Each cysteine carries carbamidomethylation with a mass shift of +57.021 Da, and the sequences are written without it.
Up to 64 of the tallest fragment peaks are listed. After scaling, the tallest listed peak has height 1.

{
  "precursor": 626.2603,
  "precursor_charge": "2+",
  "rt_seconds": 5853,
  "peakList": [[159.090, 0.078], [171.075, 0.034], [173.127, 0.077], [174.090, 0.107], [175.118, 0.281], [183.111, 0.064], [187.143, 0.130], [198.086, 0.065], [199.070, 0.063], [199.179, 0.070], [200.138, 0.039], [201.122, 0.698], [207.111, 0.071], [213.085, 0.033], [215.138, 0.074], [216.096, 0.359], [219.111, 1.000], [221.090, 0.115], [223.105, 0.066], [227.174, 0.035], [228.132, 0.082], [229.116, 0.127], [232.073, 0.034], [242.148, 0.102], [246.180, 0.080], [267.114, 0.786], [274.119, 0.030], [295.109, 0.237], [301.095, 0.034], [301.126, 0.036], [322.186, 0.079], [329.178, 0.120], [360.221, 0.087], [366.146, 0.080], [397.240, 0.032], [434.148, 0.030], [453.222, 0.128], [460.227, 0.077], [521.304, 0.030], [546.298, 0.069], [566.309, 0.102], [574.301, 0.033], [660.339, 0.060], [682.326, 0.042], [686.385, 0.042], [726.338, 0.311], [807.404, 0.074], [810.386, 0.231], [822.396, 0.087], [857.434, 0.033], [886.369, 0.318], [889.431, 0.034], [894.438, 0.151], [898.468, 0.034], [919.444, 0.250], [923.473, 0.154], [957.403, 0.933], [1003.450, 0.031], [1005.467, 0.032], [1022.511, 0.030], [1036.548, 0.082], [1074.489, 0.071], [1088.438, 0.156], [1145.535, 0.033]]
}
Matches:
1. YMACCLMFR 0.99
Chemical formula: C53H82N14O13S4
Intensity explained: 38%
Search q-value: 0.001
Order taken from the database: none
Peak assignments:
175.118	y1
322.186	y2
453.222	y3
566.309	y4
726.338	y5
886.369	y6
957.403	y7
1088.438	y8
295.109	b2
366.146	b3
267.114	a2
434.148	int. CCL

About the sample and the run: Proteolytic enzyme: trypsin. Which instrument? Q Exactive.